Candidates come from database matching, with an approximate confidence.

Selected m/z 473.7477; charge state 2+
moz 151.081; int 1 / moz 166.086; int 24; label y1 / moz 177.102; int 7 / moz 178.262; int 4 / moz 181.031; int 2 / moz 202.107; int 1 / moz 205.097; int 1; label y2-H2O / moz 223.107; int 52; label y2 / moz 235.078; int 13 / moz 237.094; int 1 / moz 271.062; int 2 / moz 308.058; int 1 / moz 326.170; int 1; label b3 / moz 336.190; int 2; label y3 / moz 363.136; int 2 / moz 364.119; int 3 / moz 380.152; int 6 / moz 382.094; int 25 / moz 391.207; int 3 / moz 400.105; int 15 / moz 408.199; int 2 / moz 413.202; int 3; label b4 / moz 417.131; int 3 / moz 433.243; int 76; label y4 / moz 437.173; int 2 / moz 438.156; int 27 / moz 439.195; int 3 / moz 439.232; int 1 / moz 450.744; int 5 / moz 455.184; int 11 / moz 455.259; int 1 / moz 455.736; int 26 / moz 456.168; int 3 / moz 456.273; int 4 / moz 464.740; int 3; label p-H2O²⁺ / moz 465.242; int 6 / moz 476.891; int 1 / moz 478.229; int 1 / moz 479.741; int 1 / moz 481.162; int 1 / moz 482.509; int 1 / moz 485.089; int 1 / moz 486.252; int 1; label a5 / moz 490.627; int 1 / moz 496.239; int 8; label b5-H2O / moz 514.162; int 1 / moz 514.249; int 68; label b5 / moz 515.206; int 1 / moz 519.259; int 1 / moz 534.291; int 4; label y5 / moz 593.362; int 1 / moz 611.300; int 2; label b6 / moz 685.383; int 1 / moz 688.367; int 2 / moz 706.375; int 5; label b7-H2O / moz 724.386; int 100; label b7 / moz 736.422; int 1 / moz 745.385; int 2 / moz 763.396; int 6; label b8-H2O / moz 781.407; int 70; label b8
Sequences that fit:
- LPDSTPLGF - 98%
Monoisotopic mass: 945.4807 Da; Explained intensity: 68%; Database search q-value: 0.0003; Protein match: Nestin (NES, P48681); Location: 1295-1303; Order not fixed by the main ion series: L1-D3

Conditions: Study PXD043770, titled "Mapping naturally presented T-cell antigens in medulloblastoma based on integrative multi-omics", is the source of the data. Derived from Homo sapiens. Sample conditions: material: brain tumor tissue; clinical group: medulloblastoma; extract: HLA class I immunoprecipitation (W6/32). The spectra come from peptides that were not subjected to protease digestion. Data were collected with CID fragmentation on Orbitrap Fusion Lumos.